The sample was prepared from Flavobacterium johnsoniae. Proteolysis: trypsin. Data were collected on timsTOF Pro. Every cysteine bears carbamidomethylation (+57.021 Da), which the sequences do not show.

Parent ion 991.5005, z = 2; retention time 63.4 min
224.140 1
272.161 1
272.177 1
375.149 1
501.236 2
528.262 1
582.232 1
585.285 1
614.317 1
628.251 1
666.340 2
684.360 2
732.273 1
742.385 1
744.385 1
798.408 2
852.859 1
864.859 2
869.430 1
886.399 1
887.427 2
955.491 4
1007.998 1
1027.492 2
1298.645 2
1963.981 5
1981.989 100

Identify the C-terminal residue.
R = arginine.

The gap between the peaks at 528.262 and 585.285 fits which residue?
The observed gap, 57.023, agrees with the residue mass of glycine (G), 57.021.

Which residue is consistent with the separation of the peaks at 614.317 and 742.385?
Taking the difference yields 128.068, in agreement with glutamine (Q), residue mass 128.059.

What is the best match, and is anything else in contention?
- PLTTDGVNASAGGVQINDPR	high

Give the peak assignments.
* 272.177 = y2
* 501.236 = y4
* 614.317 = y5
* 742.385 = y6
* 955.491 = y9
* 1298.645 = y13
* 528.262 = b5
* 585.285 = b6
* 684.360 = b7
* 798.408 = b8
* 869.430 = b9
* 1027.492 = b11
* 666.340 = b7-H2O
* 1981.989 = parent

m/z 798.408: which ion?
m/z: 798.408 | Ion: b8 | Description: the first 8 residues (PLTTDGVN), charge 1+